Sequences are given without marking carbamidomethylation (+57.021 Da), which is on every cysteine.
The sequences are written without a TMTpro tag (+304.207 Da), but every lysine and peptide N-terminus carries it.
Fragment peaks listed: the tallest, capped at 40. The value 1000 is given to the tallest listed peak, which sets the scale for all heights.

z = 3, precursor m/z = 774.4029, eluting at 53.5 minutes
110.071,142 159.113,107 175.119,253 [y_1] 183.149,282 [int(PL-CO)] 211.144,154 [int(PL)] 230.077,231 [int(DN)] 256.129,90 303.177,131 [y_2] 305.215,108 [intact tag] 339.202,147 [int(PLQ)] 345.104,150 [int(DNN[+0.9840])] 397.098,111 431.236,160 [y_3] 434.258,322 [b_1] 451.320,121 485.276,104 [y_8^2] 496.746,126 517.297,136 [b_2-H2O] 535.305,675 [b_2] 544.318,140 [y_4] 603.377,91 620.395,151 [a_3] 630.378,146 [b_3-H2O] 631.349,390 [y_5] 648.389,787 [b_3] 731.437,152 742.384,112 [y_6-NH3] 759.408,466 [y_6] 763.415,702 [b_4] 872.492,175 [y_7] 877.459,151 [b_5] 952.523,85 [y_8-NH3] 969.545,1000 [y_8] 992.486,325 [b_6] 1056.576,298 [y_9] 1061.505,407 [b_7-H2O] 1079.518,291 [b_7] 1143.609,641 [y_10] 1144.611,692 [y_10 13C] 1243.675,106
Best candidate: ETIDNN[+0.9840]SVSSPLQSLQQR, probability 98%
Modified residues: deamidation on N6
Chemical formula: C90[13C]7H162N26[15N]2O37
Precursor mass error: +1.6 ppm
Matched intensity: 90%
Bonds covered: 17 of 17
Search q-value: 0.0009
Source protein: Eukaryotic translation initiation factor 3 subunit E (EIF3E, P60228)
Position in protein: 194-211
Species: Homo sapiens
Observed mass: 2320.187 Da
Order not shown by the fragments: none

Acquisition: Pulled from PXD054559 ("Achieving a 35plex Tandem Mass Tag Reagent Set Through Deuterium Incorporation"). organism=Homo sapiens. Sample details: material: cells. The digestion used trypsin. MS/MS fragmentation: HCD.